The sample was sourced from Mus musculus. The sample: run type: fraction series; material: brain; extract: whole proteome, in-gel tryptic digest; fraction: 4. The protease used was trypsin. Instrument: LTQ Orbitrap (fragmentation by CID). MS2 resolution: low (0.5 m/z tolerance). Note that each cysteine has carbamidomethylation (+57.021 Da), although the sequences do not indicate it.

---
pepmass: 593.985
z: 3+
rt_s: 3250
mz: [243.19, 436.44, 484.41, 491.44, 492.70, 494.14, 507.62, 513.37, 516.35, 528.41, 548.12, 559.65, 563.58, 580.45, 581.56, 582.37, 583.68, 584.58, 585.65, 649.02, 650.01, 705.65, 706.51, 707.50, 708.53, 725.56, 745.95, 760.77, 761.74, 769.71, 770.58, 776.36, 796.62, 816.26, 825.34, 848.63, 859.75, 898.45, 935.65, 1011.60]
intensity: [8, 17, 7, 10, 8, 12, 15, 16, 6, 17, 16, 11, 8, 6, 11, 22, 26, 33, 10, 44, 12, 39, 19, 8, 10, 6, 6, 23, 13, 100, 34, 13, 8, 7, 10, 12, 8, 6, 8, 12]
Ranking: {"LEQLLQALHADSQASR": "99%"}
PTMs: none | Share of listed intensity explained: 47% | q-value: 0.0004 | Protein: Diacylglycerol kinase eta (Dgkh, D3YXJ0) | Residues: 551-566 | Protein's organism: Mus musculus | Precursor neutral mass: 1778.933 Da | Residues whose order the peaks leave open: L1-E2, L5-Q6, H9-A10, S12-R16
Peak assignments: 243.19 b2, 436.44 y8++, 492.70 y9++, 513.37 y14+++, 528.41 y10++, 548.12 y5, 559.65 b10++, 580.45 b5-NH3, 649.02 y12++, 705.65 y13++, 708.53 b6-NH3, 725.56 b6, 769.71 y14++, 796.62 b7